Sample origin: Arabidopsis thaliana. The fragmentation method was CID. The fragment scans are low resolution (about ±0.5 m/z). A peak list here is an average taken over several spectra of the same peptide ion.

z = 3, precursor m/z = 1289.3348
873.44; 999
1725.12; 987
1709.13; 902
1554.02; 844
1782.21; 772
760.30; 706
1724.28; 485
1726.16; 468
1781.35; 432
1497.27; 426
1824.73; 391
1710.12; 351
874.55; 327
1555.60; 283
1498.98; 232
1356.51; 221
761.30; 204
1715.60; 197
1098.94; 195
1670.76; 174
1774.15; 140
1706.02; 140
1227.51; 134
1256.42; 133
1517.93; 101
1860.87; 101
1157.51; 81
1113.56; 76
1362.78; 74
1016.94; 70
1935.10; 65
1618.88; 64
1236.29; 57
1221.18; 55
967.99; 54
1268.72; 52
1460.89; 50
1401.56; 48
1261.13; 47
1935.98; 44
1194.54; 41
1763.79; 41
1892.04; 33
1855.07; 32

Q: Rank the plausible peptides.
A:
- (itraq8)-NPEDIPWAEAGADYVVESTGVFTDK(itraq8)DK(itraq8) - 0.99

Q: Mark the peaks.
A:
y4: 1113.56
y7: 1460.89
y8: 1517.93
y9: 1618.88
y10: 1706.02
y14²⁺: 1098.94
y22²⁺: 1497.27
y23²⁺: 1554.02
y26²⁺: 1724.28
b4: 760.30
b5: 873.44
b8: 1227.51
b9: 1356.51
b12: 1555.60
b13: 1670.76
y26-H2O²⁺: 1715.60
b20-H2O²⁺: 1194.54
b4 13C: 761.30
b5 13C: 874.55

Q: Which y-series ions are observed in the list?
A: y4, y7, y8, y9, y10, y14, y22, y23 and y26.